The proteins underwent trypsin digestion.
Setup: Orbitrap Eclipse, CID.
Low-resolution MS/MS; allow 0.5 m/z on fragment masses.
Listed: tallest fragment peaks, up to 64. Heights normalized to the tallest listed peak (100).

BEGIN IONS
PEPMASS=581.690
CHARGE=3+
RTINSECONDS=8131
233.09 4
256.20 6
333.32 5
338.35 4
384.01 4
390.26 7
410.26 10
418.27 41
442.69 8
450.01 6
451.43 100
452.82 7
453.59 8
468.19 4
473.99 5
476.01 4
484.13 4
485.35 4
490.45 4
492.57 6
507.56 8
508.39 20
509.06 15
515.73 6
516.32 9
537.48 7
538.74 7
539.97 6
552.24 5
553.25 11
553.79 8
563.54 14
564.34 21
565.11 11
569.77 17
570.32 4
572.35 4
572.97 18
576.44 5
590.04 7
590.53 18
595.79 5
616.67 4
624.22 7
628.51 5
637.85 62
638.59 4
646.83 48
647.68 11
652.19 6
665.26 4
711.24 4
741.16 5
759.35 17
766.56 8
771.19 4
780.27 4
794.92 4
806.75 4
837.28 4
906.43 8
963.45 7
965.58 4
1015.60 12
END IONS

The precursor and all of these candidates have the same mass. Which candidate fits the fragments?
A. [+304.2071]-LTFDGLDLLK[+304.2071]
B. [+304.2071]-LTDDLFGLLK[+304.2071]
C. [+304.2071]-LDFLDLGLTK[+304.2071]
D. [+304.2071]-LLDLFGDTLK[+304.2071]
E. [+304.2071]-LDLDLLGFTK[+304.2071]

The answer is D, [+304.2071]-LLDLFGDTLK[+304.2071].

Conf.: 0.99
Assignments: 390.26 = a1; 410.26 = y5-18^2; 418.27 = b1; 451.43 = y1; 453.59 = b5^2; 564.34 = y2; 590.53 = b8^2; 637.85 = b9-18^2; 646.83 = b9^2; 665.26 = y3; 759.35 = b4; 906.43 = b5; 963.45 = b6